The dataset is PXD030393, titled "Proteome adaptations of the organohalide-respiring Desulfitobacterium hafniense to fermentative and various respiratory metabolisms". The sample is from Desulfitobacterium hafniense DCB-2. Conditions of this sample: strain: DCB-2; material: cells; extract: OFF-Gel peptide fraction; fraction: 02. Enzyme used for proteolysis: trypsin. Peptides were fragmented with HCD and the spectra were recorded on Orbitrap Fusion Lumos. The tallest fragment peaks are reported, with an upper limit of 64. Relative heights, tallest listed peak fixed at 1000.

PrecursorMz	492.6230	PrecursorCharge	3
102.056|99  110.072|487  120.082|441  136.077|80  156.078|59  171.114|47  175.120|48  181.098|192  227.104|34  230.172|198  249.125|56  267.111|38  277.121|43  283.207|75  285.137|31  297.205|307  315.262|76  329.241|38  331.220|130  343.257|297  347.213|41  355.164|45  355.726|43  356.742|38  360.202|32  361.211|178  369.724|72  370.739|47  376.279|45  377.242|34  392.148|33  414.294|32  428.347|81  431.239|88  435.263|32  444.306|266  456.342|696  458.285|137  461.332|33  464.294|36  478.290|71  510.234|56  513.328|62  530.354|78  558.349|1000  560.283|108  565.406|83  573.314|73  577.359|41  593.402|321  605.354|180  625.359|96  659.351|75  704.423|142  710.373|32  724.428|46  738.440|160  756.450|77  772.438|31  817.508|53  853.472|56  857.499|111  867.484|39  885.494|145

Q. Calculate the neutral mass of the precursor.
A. Computed: 1474.847 Da. Method: (m/z − 1.00728) × 3.

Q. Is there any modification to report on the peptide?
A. Yes, this peptide carries a TMT 6/10/11-plex tag on the N-terminus.

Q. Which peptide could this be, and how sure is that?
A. [TMT6plex]-VEFVLVEAANR (confident, 99%)

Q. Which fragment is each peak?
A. imm E 102.056, imm F 120.082, y1 175.120, tag ion 230.172, b1 329.241, y3 360.202, y4 431.239, b2 458.285, y5 560.283, a3 577.359, b3 605.354, y6 659.351, b4 704.423, y7 772.438, b5 817.508

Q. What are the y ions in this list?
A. y1, y3, y4, y5, y6 and y7.